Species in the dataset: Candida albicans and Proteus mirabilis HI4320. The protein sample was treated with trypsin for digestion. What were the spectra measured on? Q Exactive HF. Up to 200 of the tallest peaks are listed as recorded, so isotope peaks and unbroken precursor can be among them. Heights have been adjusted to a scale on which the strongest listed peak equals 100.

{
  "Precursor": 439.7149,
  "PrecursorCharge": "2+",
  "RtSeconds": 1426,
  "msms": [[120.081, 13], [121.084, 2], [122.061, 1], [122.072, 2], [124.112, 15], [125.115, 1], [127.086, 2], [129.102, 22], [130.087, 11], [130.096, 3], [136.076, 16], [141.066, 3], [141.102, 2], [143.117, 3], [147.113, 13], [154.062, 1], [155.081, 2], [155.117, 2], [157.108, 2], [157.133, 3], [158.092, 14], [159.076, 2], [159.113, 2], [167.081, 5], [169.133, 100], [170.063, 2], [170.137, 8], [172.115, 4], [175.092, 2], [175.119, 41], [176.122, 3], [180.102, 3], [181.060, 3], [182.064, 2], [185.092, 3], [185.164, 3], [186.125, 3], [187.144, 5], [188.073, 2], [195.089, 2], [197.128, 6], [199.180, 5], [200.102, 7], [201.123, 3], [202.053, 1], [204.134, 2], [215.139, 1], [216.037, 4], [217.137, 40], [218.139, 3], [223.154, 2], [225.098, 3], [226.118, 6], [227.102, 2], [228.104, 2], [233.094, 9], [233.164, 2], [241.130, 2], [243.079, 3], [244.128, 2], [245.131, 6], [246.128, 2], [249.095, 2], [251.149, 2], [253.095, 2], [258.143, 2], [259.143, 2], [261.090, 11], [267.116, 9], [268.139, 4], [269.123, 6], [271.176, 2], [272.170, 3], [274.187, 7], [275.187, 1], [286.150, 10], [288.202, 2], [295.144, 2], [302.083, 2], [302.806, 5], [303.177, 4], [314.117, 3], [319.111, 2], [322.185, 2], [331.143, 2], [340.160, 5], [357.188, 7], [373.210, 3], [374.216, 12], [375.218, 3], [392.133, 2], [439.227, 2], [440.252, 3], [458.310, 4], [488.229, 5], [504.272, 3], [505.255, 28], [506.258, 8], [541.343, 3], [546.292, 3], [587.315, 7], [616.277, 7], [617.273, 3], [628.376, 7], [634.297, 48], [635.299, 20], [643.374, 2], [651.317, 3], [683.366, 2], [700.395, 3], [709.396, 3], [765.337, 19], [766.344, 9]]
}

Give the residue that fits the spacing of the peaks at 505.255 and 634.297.
A residue mass of 129.043, that of glutamate (E), matches the observed gap of 129.042.

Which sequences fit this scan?
LMEMAQR
ID confidence: 0.99

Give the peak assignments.
y(1)-18 = 157.108, y(1)-17 = 158.092, y(1) = 175.119, y(1) M+1 = 176.122, a(2) = 217.137, a(2) M+1 = 218.139, b(2) = 245.131, y(2)-17 = 286.150, y(2) = 303.177, int MAQ = 331.143, y(3)-17 = 357.188, y(3) = 374.216, y(3) M+1 = 375.218, int MEM = 392.133, y(4)-17 = 488.229, y(4) = 505.255, y(4) M+1 = 506.258, y(5) = 634.297, y(5) M+1 = 635.299, y(6) = 765.337, y(6) M+1 = 766.344

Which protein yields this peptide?
Acetyl-coenzyme A carboxylase carboxyl transferase subunit alpha (accA_1, A0A1Z1SSQ4, Proteus mirabilis), residues 146 to 152; it is shared, with other genes numbering 1.